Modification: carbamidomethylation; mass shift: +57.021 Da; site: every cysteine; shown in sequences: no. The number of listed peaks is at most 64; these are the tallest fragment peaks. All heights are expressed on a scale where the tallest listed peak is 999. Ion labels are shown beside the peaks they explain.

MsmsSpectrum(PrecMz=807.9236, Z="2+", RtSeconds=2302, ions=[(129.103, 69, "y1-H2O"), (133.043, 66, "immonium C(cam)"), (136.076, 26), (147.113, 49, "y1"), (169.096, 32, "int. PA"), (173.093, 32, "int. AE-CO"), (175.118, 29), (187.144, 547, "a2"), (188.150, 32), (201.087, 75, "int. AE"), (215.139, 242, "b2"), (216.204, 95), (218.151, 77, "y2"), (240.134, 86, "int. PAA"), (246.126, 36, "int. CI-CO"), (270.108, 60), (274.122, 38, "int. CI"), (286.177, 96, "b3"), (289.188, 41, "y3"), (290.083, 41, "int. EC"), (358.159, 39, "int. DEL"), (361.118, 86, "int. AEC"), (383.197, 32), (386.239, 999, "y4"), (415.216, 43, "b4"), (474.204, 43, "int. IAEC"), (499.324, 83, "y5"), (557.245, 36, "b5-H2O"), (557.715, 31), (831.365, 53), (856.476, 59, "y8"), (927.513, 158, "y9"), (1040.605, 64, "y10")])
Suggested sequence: TIAECIADELIPAAK
Confidence in the match: firm, 99%
Next best: none
Modifications: only the fixed ones
Formula: C70H119N17O24S
Bonds covered: 11 of 14
Source protein: Ribosomal protein S7 (H312_01494, A0A059F1P6)
Position in protein: 159-173
Order taken from the database: T1-I2, D8-L10

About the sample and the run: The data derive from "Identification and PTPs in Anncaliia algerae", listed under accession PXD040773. The material is from Anncaliia algerae. Conditions of this sample: material: purified polar tubes from germinated spores; extract: sequential extract: 2.5% SDS, then 2.5% SDS with 100 mM DTT. Proteolytic enzyme: trypsin. Which instrument and fragmentation? Q Exactive HF and HCD.